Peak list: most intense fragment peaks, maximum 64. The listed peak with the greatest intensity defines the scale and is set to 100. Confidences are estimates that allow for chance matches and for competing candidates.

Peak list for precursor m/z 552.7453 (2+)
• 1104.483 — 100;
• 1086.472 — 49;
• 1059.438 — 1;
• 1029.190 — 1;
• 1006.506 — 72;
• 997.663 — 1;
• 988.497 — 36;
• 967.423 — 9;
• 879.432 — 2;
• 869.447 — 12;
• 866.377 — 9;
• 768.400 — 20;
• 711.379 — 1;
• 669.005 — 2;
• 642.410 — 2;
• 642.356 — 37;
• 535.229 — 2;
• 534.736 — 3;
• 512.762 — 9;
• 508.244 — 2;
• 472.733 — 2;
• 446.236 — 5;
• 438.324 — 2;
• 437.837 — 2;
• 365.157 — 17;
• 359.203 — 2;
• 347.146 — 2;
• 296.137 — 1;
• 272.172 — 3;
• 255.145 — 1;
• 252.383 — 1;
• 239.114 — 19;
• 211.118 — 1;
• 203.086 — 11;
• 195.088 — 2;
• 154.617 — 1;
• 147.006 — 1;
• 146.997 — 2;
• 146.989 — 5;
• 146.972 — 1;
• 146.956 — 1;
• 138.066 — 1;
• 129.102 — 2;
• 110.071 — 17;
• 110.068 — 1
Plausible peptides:
* HTGS[Phospho]PVSSPR [confident]
Elemental formula: C42H70N15O18P
Monoisotopic mass: 1103.4761 Da
Mass error: -0.0 ppm
Share of listed intensity explained: 54%
Backbone bonds with an ion: 7 of 9
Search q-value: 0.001
Species: Exaiptasia diaphana
Observed mass: 1103.476 Da
Labelled peaks: 272.172: y2+, 359.203: y3+, 446.236: y4+, 642.356: y6+, 866.377: y8+, 967.423: y9+, 239.114: b2+, 296.137: b3+, 255.145: y2-NH3+, 711.379: y7-H3PO4+, 768.400: y8-H3PO4+, 869.447: y9-H3PO4+, 365.157: b4-H3PO4+, 211.118: a2+, 1104.483: parent+, 110.071: imm(H)

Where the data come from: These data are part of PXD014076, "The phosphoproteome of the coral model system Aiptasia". Origin (species): Exaiptasia diaphana. Digestion: trypsin. Fragments with a clear isotope pattern were recalculated as singly charged ions.